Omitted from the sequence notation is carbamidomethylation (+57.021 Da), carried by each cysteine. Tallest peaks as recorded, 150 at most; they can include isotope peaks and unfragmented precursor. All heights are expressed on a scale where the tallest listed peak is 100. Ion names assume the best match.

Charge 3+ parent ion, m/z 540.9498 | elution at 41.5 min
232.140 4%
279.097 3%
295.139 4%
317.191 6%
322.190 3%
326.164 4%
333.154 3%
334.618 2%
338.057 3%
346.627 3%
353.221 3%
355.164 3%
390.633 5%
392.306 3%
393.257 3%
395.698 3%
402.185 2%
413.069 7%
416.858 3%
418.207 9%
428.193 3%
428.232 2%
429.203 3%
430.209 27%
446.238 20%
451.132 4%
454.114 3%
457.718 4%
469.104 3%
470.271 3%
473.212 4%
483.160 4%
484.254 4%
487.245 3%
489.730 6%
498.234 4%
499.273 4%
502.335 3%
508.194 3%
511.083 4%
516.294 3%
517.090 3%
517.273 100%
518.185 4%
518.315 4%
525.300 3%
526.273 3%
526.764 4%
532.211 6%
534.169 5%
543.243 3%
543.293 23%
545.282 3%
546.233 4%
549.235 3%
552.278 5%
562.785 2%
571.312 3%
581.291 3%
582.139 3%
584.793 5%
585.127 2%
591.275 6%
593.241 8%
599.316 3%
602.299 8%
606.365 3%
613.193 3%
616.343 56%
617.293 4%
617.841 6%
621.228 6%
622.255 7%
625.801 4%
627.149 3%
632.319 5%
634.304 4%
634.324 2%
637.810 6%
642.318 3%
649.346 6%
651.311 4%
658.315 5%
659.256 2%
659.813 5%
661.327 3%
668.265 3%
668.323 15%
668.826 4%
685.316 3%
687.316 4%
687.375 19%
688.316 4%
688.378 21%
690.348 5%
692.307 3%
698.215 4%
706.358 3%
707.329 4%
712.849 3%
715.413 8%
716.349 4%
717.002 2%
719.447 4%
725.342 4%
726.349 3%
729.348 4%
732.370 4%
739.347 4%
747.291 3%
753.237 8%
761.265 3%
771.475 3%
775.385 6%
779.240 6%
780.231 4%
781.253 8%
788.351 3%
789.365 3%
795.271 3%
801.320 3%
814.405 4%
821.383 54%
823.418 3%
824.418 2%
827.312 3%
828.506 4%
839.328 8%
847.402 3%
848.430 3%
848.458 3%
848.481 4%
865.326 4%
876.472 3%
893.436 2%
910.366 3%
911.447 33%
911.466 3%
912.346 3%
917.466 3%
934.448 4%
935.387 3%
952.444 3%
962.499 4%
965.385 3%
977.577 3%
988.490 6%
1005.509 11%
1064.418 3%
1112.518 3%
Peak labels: y3 +AAR (317.191) | y4 +E (446.238) | y5 +A (517.273) | y6 +V (616.343) | y7 +A (687.375) | b4 (430.209) | b5 +I (543.293) | b6 +Y (706.358) | b7 +D (821.383) | b9 +LA (1005.509) | y4-H2O (428.232) | y6-NH3 (599.316) | b5-NH3 (526.273) | b9-NH3 (988.490) | internal YD (279.097) | internal FGQ (333.154)
ID: PFGQIYDLAVAEAAR - very high, 99%
Modified residues: none | Error: -2.0 ppm | Cleavages seen: 9 of 14 | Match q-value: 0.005 | Neutral mass: 1619.828 Da

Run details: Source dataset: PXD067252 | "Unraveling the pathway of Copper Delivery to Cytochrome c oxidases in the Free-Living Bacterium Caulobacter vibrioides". The sample originates from Caulobacter vibrioides NA1000. Sample conditions: strain: NA1000; material: whole cells. Protein cleavage by trypsin. Recorded on timsTOF Pro.